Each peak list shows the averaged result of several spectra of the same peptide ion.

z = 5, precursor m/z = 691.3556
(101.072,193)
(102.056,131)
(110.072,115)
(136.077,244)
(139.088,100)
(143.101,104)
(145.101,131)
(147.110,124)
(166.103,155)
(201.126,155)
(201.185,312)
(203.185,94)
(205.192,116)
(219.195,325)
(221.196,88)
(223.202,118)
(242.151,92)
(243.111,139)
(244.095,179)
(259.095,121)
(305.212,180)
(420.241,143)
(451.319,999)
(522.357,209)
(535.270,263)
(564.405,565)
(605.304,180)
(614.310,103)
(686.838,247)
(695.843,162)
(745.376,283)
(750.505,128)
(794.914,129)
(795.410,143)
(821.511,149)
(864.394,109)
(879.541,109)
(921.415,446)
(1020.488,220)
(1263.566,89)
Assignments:
| m/z | ion |
|---|---|
| 451.319 | y1 +K[iTRAQ8plex] |
| 564.405 | y2 +L |
| 750.505 | y4 +SV |
| 879.541 | y5 +E |
| 420.241 | b1 +[iTRAQ8plex]-N[Deamidated] |
| 535.270 | b2 +D |
| 864.394 | b5 +VDD |
| 921.415 | b6 +G |
| 1020.488 | b7 +V |
| 1263.566 | b9 +QD |
| 101.072 | immonium Q |
| 102.056 | immonium E |
| 305.212 | intact tag |
Plausible peptides:
1. [iTRAQ8plex]-N[Deamidated]DVDDGVQDIQNDVNQLADSLESVLK[iTRAQ8plex] (fairly high, 90%)
PTMs: an iTRAQ 8-plex tag on the N-terminus, deamidation on N1 and an iTRAQ 8-plex tag on K26; Theoretical neutral mass: 3451.7416 Da; Explained intensity: 45%; Order not fixed by the main ion series: V3-D5, Q8-D9, I10-L21, S23-V24

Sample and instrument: Sample organism: Escherichia coli. Fragmented by HCD.